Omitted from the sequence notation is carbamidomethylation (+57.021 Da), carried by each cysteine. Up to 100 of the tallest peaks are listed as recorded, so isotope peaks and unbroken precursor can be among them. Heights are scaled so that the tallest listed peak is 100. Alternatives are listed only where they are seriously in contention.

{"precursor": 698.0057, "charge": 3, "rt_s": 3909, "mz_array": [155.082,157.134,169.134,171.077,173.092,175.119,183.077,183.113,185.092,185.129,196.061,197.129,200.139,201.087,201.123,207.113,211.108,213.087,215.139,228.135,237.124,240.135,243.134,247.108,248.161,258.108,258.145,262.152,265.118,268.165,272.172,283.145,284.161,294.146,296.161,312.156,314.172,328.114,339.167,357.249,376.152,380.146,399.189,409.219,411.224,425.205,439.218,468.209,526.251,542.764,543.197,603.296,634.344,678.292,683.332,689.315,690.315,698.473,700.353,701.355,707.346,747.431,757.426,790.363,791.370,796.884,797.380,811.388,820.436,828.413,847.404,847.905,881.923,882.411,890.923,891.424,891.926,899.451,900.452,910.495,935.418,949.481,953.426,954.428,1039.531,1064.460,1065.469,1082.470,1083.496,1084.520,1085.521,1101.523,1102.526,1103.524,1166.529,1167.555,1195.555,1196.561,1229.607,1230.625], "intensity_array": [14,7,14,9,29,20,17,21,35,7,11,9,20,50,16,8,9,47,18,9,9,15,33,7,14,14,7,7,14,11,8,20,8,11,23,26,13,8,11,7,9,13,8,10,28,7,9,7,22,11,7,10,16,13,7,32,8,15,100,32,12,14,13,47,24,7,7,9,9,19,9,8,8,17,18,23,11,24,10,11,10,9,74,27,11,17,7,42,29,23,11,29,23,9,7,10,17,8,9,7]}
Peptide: DPVSTSFEKW(+15.99)AQPGHFSR
Conf.: probable
Also possible: none in contention
Chemical formula: C94H134N26O29
Calculated monoisotopic mass: 2090.9810 Da
Share of listed intensity explained: 33%
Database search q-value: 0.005
Peak assignments:
mz,ion
175.119,y1
185.092,a2
213.087,b2
262.152,y2
284.161,a3
294.146,b3-H2O
312.156,b3
399.189,b4
409.219,y3
603.296,y5
683.332,y6-NH3
700.353,y6
701.355,y6 M+1
796.884,y13^2
797.380,y13^2 M+1
811.388,y7-NH3
828.413,y7
847.404,y14^2
847.905,y14^2 M+1
881.923,y15-H2O^2
882.411,y8-NH3
890.923,y15^2
891.424,y15^2 M+1
891.926,y15^2 M+2
899.451,y8
900.452,y8 M+1
1101.523,y9
1102.526,y9 M+1
1103.524,y9 M+2
1229.607,y10

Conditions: Digestion was done with trypsin. Run on Q Exactive.